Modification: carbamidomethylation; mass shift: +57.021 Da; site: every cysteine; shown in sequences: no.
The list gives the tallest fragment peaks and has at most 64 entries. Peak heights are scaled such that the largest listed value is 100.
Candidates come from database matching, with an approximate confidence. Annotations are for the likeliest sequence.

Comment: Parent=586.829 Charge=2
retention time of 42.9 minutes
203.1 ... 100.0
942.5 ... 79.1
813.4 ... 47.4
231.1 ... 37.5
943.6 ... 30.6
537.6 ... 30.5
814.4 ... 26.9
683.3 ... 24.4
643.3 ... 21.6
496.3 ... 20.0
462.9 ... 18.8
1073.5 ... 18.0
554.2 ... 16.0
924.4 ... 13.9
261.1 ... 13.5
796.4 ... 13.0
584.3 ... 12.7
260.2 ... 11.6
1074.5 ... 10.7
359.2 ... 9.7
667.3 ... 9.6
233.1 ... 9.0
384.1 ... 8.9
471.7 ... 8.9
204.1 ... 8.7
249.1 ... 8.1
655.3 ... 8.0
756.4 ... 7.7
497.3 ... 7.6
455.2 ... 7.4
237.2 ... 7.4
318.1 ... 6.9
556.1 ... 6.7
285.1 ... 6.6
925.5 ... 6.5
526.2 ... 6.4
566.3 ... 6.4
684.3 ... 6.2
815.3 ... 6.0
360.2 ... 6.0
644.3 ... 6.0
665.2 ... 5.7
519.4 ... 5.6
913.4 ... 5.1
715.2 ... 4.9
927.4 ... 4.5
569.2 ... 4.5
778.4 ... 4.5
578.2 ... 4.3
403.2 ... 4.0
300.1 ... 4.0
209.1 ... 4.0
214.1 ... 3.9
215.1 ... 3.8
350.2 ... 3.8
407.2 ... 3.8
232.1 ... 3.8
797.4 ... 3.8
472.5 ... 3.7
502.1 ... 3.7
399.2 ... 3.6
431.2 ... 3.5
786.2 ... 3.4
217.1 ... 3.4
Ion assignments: y2 +IK = 260.2 | y3 +V = 359.2 | y4 +H = 496.3 | y5 +F = 643.3 | y6 +L = 756.4 | y7 +G = 813.4 | y7^2 = 407.2 | y8 +E = 942.5 | y8^2 = 471.7 | y9 +M = 1073.5 | y9^2 = 537.6 | b2 +VM = 231.1 | b3 +E = 360.2 | b7 = 814.4 | b8 +V = 913.4 | y8-18 = 924.4 | y8-18^2 = 462.9 | b4-18 = 399.2 | b7-18 = 796.4 | a2 = 203.1 | y4 M+1 = 497.3 | y5 M+1 = 644.3 | b7-18 M+1 = 797.4 | b7 M+1 = 815.3 | y8 M+1 = 943.6 | y9 M+1 = 1074.5
Suggested sequence: VMEGLFHVIK 0.99
Calculated monoisotopic mass: 1171.6424 Da; Bonds covered: 8 of 9; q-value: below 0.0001; Source protein: 3-oxo-glucose-6-phosphate:glutamate aminotransferase (ntdA, O07566); Location: 427-436

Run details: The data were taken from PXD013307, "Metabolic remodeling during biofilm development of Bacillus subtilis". Source species: Bacillus subtilis subsp. subtilis NCIB 3610 = ATCC 6051 = DSM 10. Conditions of this sample: strain: NCIB 3610; material: pellicle biofilm cells; time: 32 h. Digestion: trypsin. These are HCD spectra. Fragment tolerance: 0.5 m/z.